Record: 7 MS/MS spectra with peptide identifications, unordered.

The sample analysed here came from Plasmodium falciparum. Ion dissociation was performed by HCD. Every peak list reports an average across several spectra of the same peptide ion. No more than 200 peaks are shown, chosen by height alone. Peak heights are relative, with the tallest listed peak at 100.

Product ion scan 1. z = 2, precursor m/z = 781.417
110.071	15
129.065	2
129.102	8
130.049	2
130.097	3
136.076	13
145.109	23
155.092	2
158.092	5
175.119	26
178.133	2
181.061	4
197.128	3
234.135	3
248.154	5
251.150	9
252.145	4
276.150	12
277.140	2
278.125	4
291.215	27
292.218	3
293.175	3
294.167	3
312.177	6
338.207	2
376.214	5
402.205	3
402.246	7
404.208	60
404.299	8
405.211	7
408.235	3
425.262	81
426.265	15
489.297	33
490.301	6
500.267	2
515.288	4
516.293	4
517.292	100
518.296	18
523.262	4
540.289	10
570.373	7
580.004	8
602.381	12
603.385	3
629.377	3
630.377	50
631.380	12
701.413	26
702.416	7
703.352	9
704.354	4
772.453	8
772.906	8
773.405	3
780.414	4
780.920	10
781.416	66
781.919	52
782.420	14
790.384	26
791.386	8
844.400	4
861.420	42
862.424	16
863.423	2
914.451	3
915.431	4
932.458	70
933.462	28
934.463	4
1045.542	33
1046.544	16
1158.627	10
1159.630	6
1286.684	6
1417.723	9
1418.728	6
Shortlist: {"(+144.10)-MQLLAASYDLHR": "near certain, 99%"}
Modifications: an iTRAQ 4-plex tag on the N-terminus; Calculated monoisotopic mass: 1560.8204 Da; Bond coverage: 11 of 11
Peaks accounted for:
175.119,y1
312.177,y2
425.262,y3
540.289,y4
703.352,y5
790.384,y6
861.420,y7
932.458,y8
1045.542,y9
1158.627,y10
1286.684,y11
276.150,b1
404.208,b2
517.292,b3
630.377,b4
701.413,b5
772.453,b6
158.092,y1-NH3
294.167,y2-H2O
408.235,y3-NH3
844.400,y7-NH3
914.451,y8-H2O
915.431,y8-NH3
500.267,b3-NH3
248.154,a1
376.214,a2
489.297,a3
602.381,a4
772.906,precursor-NH3²⁺
781.416,precursor²⁺
251.150,internal LH
426.265,internal QLLA
110.071,immonium H
136.076,immonium Y
145.109,cleaved tag
405.211,b2 iso1
490.301,a3 iso1
518.296,b3 iso1
603.385,a4 iso1
631.380,b4 iso1
702.416,b5 iso1
704.354,y5 iso1
773.405,precursor-NH3²⁺ iso1
781.919,precursor²⁺ iso1
782.420,precursor²⁺ iso2
791.386,y6 iso1
862.424,y7 iso1
863.423,y7 iso2
933.462,y8 iso1
934.463,y8 iso2
1046.544,y9 iso1
1159.630,y10 iso1

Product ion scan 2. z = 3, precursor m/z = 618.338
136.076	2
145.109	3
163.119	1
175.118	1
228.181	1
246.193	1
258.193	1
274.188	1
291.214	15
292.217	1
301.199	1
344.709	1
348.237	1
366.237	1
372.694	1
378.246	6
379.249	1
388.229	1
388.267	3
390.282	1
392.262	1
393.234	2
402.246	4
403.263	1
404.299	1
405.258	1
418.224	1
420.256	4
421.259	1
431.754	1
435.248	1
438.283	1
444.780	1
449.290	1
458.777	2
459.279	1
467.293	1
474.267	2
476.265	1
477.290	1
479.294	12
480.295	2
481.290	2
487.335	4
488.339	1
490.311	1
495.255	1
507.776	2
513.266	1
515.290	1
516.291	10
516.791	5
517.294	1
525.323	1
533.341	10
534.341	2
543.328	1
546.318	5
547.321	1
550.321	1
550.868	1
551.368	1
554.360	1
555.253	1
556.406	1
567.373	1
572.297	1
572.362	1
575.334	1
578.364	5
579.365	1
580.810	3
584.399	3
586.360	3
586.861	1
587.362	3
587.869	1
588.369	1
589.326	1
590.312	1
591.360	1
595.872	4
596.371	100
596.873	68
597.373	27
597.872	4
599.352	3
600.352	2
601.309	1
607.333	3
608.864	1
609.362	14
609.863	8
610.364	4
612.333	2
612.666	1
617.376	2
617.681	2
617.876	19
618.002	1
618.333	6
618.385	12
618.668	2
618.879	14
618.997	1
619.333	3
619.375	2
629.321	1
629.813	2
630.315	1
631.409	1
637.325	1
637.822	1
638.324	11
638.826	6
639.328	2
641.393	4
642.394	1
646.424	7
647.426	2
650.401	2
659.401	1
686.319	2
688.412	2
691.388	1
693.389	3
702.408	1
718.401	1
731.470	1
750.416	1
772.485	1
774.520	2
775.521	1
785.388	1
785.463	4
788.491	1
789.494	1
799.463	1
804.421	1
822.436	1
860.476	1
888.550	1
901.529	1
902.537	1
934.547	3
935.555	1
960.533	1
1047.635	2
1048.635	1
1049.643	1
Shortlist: {"(+144.10)-RIGIFGQDEDVTSK(+144.10)": "near certain, 99%"}
Modifications: an iTRAQ 4-plex tag on the N-terminus and an iTRAQ 4-plex tag on K14; Calculated monoisotopic mass: 1851.9934 Da; Bond coverage: 10 of 13
Peaks accounted for:
291.214,y1
378.246,y2
479.294,y3
578.364,y4
693.389,y5
822.436,y6
584.399,b4
731.470,b5
366.237,b5²⁺
788.491,b6
458.777,b7²⁺
516.291,b8²⁺
580.810,b9²⁺
638.324,b10²⁺
274.188,y1-NH3
804.421,y6-H2O
567.373,b4-NH3
507.776,b8-NH3²⁺
572.297,b9-NH3²⁺
629.321,b10-H2O²⁺
629.813,b10-NH3²⁺
556.406,a4
612.333,precursor-H2O³⁺
618.333,precursor³⁺
145.109,cleaved tag
292.217,y1 iso1
379.249,y2 iso1
459.279,b7²⁺ iso1
480.295,y3 iso1
516.791,b8²⁺ iso1
517.294,b8²⁺ iso2
579.365,y4 iso1
612.666,precursor-H2O³⁺ iso1
618.668,precursor³⁺ iso1
618.997,precursor³⁺ iso2
619.333,precursor³⁺ iso3
630.315,b10-NH3²⁺ iso1
638.826,b10²⁺ iso1
639.328,b10²⁺ iso2
789.494,b6 iso1

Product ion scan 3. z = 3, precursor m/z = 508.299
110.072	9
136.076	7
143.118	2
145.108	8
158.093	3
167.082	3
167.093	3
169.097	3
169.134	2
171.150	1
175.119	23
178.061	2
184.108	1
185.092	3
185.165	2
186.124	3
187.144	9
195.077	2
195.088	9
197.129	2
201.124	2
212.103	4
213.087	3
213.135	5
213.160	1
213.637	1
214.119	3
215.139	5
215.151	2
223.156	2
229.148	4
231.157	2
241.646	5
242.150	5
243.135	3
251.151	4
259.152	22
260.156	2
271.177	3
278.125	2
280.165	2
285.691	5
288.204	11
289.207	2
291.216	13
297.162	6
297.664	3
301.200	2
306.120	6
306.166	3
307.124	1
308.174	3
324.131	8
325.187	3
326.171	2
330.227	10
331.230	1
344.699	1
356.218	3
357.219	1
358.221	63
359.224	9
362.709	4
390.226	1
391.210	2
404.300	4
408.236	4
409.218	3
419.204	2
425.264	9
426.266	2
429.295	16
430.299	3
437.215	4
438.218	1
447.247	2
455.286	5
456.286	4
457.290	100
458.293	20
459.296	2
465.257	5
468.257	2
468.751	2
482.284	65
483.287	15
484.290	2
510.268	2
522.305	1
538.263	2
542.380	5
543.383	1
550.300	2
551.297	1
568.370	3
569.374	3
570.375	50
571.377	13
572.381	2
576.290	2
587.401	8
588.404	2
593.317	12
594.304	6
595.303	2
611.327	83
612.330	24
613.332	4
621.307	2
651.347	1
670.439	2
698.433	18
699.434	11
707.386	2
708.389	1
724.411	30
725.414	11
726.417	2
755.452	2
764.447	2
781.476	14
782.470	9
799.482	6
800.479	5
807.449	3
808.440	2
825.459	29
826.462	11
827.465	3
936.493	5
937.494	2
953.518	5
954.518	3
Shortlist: {"(+144.10)-NVVLQTLEGHLR": "near certain, 99%"}
Modifications: an iTRAQ 4-plex tag on the N-terminus; Calculated monoisotopic mass: 1521.8749 Da; Bond coverage: 11 of 11
Peaks accounted for:
175.119,y1
288.204,y2
425.264,y3
213.135,y3²⁺
482.284,y4
241.646,y4²⁺
611.327,y5
306.166,y5²⁺
724.411,y6
362.709,y6²⁺
825.459,y7
953.518,y8
259.152,b1
358.221,b2
457.290,b3
570.375,b4
698.433,b5
799.482,b6
158.093,y1-NH3
271.177,y2-NH3
408.236,y3-NH3
465.257,y4-NH3
593.317,y5-H2O
594.304,y5-NH3
297.162,y5-H2O²⁺
707.386,y6-NH3
807.449,y7-H2O
808.440,y7-NH3
936.493,y8-NH3
468.257,y8-H2O²⁺
468.751,y8-NH3²⁺
781.476,b6-H2O
231.157,a1
330.227,a2
429.295,a3
542.380,a4
670.439,a5
167.093,internal GH-CO
185.165,internal VL-CO
187.144,internal TL-CO
195.088,internal GH
197.129,internal TL-H2O
213.160,internal VL
215.139,internal TL
223.156,internal HL-CO
242.150,internal LQ
243.135,internal LE
251.151,internal HL
306.120,internal EGH-H2O
308.174,internal GHL
324.131,internal EGH
437.215,internal LEGH
456.286,internal LQTL
110.072,immonium H
145.108,cleaved tag
213.637,y3²⁺ iso1
260.156,b1 iso1
289.207,y2 iso1
297.664,y5-H2O²⁺ iso1
307.124,internal EGH-H2O iso1
331.230,a2 iso1
359.224,b2 iso1
426.266,y3 iso1
430.299,a3 iso1
438.218,internal LEGH iso1
458.293,b3 iso1
459.296,b3 iso2
483.287,y4 iso1
484.290,y4 iso2
543.383,a4 iso1
571.377,b4 iso1
572.381,b4 iso2
595.303,y5-NH3 iso1
612.330,y5 iso1
613.332,y5 iso2
699.434,b5 iso1
708.389,y6-NH3 iso1
725.414,y6 iso1
726.417,y6 iso2
782.470,b6-H2O iso1
800.479,b6 iso1
826.462,y7 iso1
827.465,y7 iso2
937.494,y8-NH3 iso1
954.518,y8 iso1

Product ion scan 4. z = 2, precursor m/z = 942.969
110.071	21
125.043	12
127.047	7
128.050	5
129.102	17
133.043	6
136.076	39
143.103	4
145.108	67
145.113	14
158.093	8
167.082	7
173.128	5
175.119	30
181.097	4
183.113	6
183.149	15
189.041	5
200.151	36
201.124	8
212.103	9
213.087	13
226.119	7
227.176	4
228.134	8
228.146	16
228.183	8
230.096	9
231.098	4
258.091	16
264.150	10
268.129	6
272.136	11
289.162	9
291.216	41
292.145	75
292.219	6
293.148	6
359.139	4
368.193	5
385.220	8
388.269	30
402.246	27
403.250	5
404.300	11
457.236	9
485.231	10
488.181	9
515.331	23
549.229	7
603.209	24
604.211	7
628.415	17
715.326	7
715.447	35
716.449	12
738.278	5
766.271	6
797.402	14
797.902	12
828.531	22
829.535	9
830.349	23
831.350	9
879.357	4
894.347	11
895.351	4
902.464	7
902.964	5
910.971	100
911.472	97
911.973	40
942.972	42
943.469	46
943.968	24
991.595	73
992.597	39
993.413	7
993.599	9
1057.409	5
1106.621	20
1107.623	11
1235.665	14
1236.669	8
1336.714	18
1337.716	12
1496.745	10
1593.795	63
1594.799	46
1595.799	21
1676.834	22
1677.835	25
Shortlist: {"(+144.10)-M(+15.99)PC(+57.02)TEDYLSLILNR": "near certain, 99%"}
Modifications: an iTRAQ 4-plex tag on the N-terminus, oxidation on M1 and carbamidomethylation on C3; Calculated monoisotopic mass: 1883.9243 Da; Bond coverage: 13 of 13
Peaks accounted for:
175.119,y1
289.162,y2
402.246,y3
515.331,y4
628.415,y5
715.447,y6
828.531,y7
991.595,y8
1106.621,y9
1235.665,y10
1336.714,y11
1496.745,y12
1593.795,y13
797.402,y13²⁺
292.145,b1
549.229,b3
894.347,b6
1057.409,b7
158.093,y1-NH3
272.136,y2-NH3
385.220,y3-NH3
485.231,b3-CH4SO
715.326,b5-CH4SO
830.349,b6-CH4SO
993.413,b7-CH4SO
264.150,a1
910.971,precursor-CH4SO²⁺
942.972,precursor²⁺
173.128,internal LS-CO
183.113,internal LS-H2O
201.124,internal LS
213.087,internal TE-H2O
227.176,internal LI
228.134,internal LN
230.096,internal PC(+57.02)-CO
231.098,internal TE
258.091,internal PC(+57.02)
359.139,internal PC(+57.02)T
488.181,internal PC(+57.02)TE
603.209,internal PC(+57.02)TED
766.271,internal PC(+57.02)TEDY
133.043,immonium C(cam)
136.076,immonium Y
145.108,cleaved tag
293.148,b1 iso1
403.250,y3 iso1
604.211,internal PC(+57.02)TED iso1
716.449,y6 iso1
797.902,y13²⁺ iso1
829.535,y7 iso1
831.350,b6-CH4SO iso1
895.351,b6 iso1
911.472,precursor-CH4SO²⁺ iso1
911.973,precursor-CH4SO²⁺ iso2
943.469,precursor²⁺ iso1
943.968,precursor²⁺ iso2
992.597,y8 iso1
993.599,y8 iso2
1107.623,y9 iso1
1236.669,y10 iso1
1337.716,y11 iso1
1594.799,y13 iso1
1595.799,y13 iso2

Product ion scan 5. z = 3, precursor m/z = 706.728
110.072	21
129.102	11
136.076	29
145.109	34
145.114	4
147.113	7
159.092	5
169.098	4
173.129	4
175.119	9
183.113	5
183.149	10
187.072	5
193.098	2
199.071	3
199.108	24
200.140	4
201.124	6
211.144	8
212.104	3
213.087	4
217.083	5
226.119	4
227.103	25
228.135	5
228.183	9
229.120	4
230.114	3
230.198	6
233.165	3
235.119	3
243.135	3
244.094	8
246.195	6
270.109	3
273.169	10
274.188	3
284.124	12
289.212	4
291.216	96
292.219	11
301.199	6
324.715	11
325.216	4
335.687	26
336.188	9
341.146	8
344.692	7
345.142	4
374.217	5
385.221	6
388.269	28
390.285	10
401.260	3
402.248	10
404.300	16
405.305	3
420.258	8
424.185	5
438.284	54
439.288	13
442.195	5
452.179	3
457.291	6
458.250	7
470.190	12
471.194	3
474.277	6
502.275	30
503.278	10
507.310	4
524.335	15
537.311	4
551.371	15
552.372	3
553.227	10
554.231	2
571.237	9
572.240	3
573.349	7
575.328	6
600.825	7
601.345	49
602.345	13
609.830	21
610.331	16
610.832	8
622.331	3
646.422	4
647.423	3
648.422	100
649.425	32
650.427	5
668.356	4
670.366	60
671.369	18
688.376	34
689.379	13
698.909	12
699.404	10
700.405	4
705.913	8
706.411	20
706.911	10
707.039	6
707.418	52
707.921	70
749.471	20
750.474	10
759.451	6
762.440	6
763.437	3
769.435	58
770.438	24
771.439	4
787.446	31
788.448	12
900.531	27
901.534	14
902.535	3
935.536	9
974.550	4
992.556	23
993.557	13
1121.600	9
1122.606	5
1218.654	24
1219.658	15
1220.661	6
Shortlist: {"(+144.10)-QTQVSVLPEGGETPLFK(+144.10)": "near certain, 99%"}
Modifications: an iTRAQ 4-plex tag on the N-terminus and an iTRAQ 4-plex tag on K17; Calculated monoisotopic mass: 2117.1612 Da; Bond coverage: 15 of 16
Peaks accounted for:
291.216,y1
438.284,y2
551.371,y3
648.422,y4
324.715,y4²⁺
749.471,y5
935.536,y7
992.556,y8
1121.600,y9
1218.654,y10
609.830,y10²⁺
273.169,b1
374.217,b2
502.275,b3
601.345,b4
688.376,b5
787.446,b6
900.531,b7
274.188,y1-NH3
974.550,y8-H2O
600.825,y10-H2O²⁺
670.366,b5-H2O
769.435,b6-H2O
474.277,a3
573.349,a4
759.451,a6
183.149,internal LP-CO
187.072,internal EG
199.108,internal TP
200.140,internal QV-CO
211.144,internal LP
212.104,internal TQ-H2O
227.103,internal PE
228.135,internal QV
230.114,internal TQ
244.094,internal EGG
284.124,internal PEG
341.146,internal PEGG
345.142,internal GGET
470.190,internal PEGGE
571.237,internal PEGGET
145.109,cleaved tag
292.219,y1 iso1
325.216,y4²⁺ iso1
439.288,y2 iso1
471.194,internal PEGGE iso1
503.278,b3 iso1
552.372,y3 iso1
572.240,internal PEGGET iso1
602.345,b4 iso1
610.331,y10²⁺ iso1
610.832,y10²⁺ iso2
649.425,y4 iso1
650.427,y4 iso2
671.369,b5-H2O iso1
689.379,b5 iso1
750.474,y5 iso1
770.438,b6-H2O iso1
771.439,b6-H2O iso2
788.448,b6 iso1
901.534,b7 iso1
902.535,b7 iso2
993.557,y8 iso1
1122.606,y9 iso1
1219.658,y10 iso1
1220.661,y10 iso2

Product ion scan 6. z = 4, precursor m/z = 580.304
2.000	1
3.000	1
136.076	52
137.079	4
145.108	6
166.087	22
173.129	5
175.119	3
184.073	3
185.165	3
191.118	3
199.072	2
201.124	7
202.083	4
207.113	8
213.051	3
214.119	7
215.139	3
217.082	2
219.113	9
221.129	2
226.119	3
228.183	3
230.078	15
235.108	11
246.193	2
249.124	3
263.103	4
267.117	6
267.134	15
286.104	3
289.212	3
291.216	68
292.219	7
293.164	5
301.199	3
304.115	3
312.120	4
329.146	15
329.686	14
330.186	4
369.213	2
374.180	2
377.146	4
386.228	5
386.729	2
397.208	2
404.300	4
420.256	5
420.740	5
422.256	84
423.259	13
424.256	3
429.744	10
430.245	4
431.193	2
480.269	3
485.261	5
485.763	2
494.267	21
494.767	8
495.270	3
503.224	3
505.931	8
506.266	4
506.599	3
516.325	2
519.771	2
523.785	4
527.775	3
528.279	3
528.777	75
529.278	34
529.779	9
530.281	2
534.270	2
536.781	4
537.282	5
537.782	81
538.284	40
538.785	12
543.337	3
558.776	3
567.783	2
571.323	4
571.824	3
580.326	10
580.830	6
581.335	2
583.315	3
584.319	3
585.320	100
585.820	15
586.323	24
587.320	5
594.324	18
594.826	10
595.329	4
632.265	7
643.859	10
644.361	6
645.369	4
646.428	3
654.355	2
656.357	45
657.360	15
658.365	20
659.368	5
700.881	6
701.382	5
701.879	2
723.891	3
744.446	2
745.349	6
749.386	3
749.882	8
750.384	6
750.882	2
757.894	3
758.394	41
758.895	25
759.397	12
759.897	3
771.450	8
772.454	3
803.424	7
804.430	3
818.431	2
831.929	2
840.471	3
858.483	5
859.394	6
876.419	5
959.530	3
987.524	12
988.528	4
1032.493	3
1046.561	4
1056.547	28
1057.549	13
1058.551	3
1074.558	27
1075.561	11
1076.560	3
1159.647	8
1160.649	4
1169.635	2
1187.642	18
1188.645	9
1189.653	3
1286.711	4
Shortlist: {"(+144.10)-RLEDLSESIVNDFAYMK(+144.10)": "near certain, 99%"}
Modifications: an iTRAQ 4-plex tag on the N-terminus and an iTRAQ 4-plex tag on K17; Calculated monoisotopic mass: 2317.1868 Da; Bond coverage: 14 of 16
Peaks accounted for:
291.216,y1
422.256,y2
585.320,y3
293.164,y3²⁺
656.357,y4
803.424,y5
1032.493,y7
543.337,b3
658.365,b4
329.686,b4²⁺
771.450,b5
386.228,b5²⁺
858.483,b6
429.744,b6²⁺
987.524,b7
494.267,b7²⁺
1074.558,b8
537.782,b8²⁺
1187.642,b9
594.324,b9²⁺
1286.711,b10
643.859,b10²⁺
700.881,b11²⁺
758.394,b12²⁺
831.929,b13²⁺
840.471,b6-H2O
420.740,b6-H2O²⁺
485.261,b7-H2O²⁺
1056.547,b8-H2O
528.777,b8-H2O²⁺
1169.635,b9-H2O
749.386,b12-H2O²⁺
749.882,b12-NH3²⁺
959.530,a7
1046.561,a8
1159.647,a9
173.129,internal LS-CO
191.118,internal FA-CO
199.072,internal SE-H2O
201.124,internal LS
202.083,internal ND-CO
207.113,internal AY-CO
214.119,internal VN
217.082,internal SE
219.113,internal FA
230.078,internal ND
235.108,internal AY
263.103,internal DF
286.104,internal SES-H2O
304.115,internal SES
329.146,internal VND
377.146,internal NDF
136.076,immonium Y
145.108,cleaved tag
137.079,immonium Y iso1
292.219,y1 iso1
330.186,b4²⁺ iso1
386.729,b5²⁺ iso1
423.259,y2 iso1
424.256,y2 iso2
430.245,b6²⁺ iso1
485.763,b7-H2O²⁺ iso1
494.767,b7²⁺ iso1
495.270,b7²⁺ iso2
529.278,b8-H2O²⁺ iso1
529.779,b8-H2O²⁺ iso2
530.281,b8-H2O²⁺ iso3
538.284,b8²⁺ iso1
538.785,b8²⁺ iso2
586.323,y3 iso1
587.320,y3 iso2
594.826,b9²⁺ iso1
595.329,b9²⁺ iso2
644.361,b10²⁺ iso1
657.360,y4 iso1
659.368,b4 iso1
701.382,b11²⁺ iso1
701.879,b11²⁺ iso2
750.384,b12-NH3²⁺ iso1
750.882,b12-NH3²⁺ iso2
758.895,b12²⁺ iso1
759.397,b12²⁺ iso2
759.897,b12²⁺ iso3
772.454,b5 iso1
804.430,y5 iso1
988.528,b7 iso1
1057.549,b8-H2O iso1
1058.551,b8-H2O iso2
1075.561,b8 iso1
1076.560,b8 iso2
1160.649,a9 iso1
1188.645,b9 iso1
1189.653,b9 iso2

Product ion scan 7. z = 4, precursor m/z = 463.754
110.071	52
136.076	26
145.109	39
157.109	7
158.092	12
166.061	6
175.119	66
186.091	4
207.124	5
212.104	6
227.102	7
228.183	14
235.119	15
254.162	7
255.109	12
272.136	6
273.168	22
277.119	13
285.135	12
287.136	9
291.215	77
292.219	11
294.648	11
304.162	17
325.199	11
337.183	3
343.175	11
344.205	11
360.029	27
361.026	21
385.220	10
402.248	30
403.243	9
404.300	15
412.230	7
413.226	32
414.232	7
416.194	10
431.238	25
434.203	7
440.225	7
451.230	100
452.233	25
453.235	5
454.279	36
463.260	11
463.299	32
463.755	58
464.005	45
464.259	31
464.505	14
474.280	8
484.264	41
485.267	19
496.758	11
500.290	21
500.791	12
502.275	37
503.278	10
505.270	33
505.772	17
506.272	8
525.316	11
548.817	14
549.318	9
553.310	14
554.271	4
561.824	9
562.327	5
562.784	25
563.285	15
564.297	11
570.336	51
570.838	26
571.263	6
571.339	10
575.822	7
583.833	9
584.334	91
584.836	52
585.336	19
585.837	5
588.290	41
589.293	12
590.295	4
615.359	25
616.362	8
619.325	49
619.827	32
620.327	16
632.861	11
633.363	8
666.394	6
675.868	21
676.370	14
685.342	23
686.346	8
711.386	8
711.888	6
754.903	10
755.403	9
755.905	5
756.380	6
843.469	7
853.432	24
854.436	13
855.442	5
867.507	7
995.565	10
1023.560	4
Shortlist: {"(+144.10)-QASALIDRPAPHFER": "near certain, 99%"}
Modifications: an iTRAQ 4-plex tag on the N-terminus; Calculated monoisotopic mass: 1850.9873 Da; Bond coverage: 14 of 14
Peaks accounted for:
175.119,y1
304.162,y2
451.230,y3
588.290,y4
294.648,y4²⁺
685.342,y5
343.175,y5²⁺
756.380,y6
853.432,y7
505.270,y8²⁺
337.183,y8³⁺
562.784,y9²⁺
619.325,y10²⁺
675.868,y11²⁺
711.386,y12²⁺
754.903,y13²⁺
273.168,b1
344.205,b2
431.238,b3
502.275,b4
615.359,b5
843.469,b7
500.290,b8²⁺
548.817,b9²⁺
584.334,b10²⁺
632.861,b11²⁺
157.109,y1-H2O
158.092,y1-NH3
287.136,y2-NH3
434.203,y3-NH3
571.263,y4-NH3
496.758,y8-NH3²⁺
554.271,y9-NH3²⁺
484.264,b4-H2O
575.822,b10-NH3²⁺
403.243,a3
474.280,a4
463.755,precursor⁴⁺
207.124,internal PH-CO
235.119,internal PH
254.162,internal RP
272.136,internal DR
277.119,internal FE
285.135,internal HF
325.199,internal RPA
385.220,internal IDR
440.225,internal DRPA
110.071,immonium H
145.109,cleaved tag
452.233,y3 iso1
453.235,y3 iso2
464.005,precursor⁴⁺ iso1
464.259,precursor⁴⁺ iso2
464.505,precursor⁴⁺ iso3
485.267,b4-H2O iso1
500.791,b8²⁺ iso1
503.278,b4 iso1
505.772,y8²⁺ iso1
506.272,y8²⁺ iso2
549.318,b9²⁺ iso1
563.285,y9²⁺ iso1
584.836,b10²⁺ iso1
585.336,b10²⁺ iso2
585.837,b10²⁺ iso3
589.293,y4 iso1
590.295,y4 iso2
616.362,b5 iso1
619.827,y10²⁺ iso1
620.327,y10²⁺ iso2
633.363,b11²⁺ iso1
676.370,y11²⁺ iso1
686.346,y5 iso1
711.888,y12²⁺ iso1
755.403,y13²⁺ iso1
755.905,y13²⁺ iso2
854.436,y7 iso1
855.442,y7 iso2